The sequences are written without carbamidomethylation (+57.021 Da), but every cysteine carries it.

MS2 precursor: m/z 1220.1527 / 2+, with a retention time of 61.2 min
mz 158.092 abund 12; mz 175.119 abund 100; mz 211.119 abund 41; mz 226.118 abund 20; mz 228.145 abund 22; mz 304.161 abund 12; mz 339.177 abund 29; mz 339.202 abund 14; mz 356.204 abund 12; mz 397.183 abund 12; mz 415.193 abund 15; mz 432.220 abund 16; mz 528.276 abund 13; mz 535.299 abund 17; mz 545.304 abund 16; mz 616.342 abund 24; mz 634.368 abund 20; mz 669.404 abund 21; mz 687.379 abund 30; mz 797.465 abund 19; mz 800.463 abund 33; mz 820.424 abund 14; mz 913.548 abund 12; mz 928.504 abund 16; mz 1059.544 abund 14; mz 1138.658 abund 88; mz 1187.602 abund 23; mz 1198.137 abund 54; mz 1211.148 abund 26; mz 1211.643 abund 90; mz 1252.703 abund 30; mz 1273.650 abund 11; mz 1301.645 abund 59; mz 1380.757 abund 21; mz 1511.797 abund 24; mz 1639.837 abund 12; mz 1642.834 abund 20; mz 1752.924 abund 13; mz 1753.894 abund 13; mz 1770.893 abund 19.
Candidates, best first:
1. ARQLTVQMMQNPQILAALQER (prob. 0.99)
PTMs: none
Explained intensity: 89%
Bonds covered: 16 of 20
Source protein: Nucleosome assembly protein 1-like 1 (NAP1L1, P55209)
Position in protein: 35-55
Protein's organism: Homo sapiens
Stretches of unproven order: A1-R2, L4-V6, P12-Q13
Peak identities:
| m/z | ion |
|---|---|
| 158.092 | y1-NH3 |
| 175.119 | y1 |
| 211.119 | b2-NH3 |
| 226.118 | PQ internal |
| 228.145 | b2 |
| 304.161 | y2 |
| 339.177 | b3-NH3 |
| 339.202 | PQI internal |
| 356.204 | b3 |
| 415.193 | y3-NH3 |
| 432.220 | y3 |
| 528.276 | y4-NH3 |
| 545.304 | y4 |
| 616.342 | y5 |
| 669.404 | b6 |
| 687.379 | y6 |
| 797.465 | b7 |
| 800.463 | y7 |
| 820.424 | b14(2+) |
| 913.548 | y8 |
| 928.504 | b8 |
| 1059.544 | b9 |
| 1138.658 | y10 |
| 1187.602 | b10 |
| 1211.148 | p-H2O(2+) |
| 1211.643 | p-NH3(2+) |
| 1252.703 | y11 |
| 1273.650 | a11 |
| 1301.645 | b11 |
| 1380.757 | y12 |
| 1511.797 | y13 |
| 1639.837 | b14 |
| 1642.834 | y14 |
| 1752.924 | b15 |
| 1770.893 | y15 |

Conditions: Sample species: Homo sapiens. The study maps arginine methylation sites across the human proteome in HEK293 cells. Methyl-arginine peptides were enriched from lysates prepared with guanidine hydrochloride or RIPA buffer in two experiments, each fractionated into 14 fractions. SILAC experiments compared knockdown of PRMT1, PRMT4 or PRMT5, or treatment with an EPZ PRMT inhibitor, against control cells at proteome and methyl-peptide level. Experimental condition: strain: HEK293; material: cells; extract: total proteome; method: SILAC labelling; fraction: 12. Proteins were digested with trypsin. Spectra were acquired by HCD fragmentation.